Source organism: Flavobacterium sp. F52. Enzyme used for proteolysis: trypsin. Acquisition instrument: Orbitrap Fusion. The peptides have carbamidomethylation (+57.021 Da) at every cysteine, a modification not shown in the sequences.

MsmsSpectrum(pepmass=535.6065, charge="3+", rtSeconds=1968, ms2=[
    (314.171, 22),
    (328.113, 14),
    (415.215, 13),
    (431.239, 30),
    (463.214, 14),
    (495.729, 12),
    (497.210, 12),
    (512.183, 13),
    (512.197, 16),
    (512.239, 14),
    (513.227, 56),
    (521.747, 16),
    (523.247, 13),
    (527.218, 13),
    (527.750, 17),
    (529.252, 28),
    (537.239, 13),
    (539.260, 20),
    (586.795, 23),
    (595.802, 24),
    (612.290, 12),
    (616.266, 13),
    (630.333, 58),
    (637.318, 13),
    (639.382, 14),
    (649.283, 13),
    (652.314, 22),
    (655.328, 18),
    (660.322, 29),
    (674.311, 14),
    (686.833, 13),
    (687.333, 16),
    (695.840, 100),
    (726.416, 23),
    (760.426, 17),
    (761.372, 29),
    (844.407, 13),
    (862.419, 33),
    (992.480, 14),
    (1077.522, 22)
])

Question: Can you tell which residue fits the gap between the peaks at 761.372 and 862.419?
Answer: It works out to 101.047, which fits threonine (T) (residue mass 101.048).

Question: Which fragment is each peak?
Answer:
- 431.239: y3
- 630.333: y5
- 761.372: y6
- 862.419: y7
- 1077.522: y9
- 539.260: y9(2+)
- 595.802: y10(2+)
- 660.322: y11(2+)
- 695.840: y12(2+)
- 415.215: b4
- 844.407: y7-H2O
- 586.795: y10-H2O(2+)
- 686.833: y12-H2O(2+)
- 687.333: y12-NH3(2+)
- 314.171: IAE internal

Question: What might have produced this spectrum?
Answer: TIAELSQTMAQFHK
ID confidence: 99%

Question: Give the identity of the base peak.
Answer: m/z 695.840 is y12(2+): the last 12 residues (AELSQTMAQFHK), charge 2+.

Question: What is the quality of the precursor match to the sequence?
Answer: Compared with the calculated m/z (535.6082), the error amounts to -3.2 ppm.

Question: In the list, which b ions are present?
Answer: b4.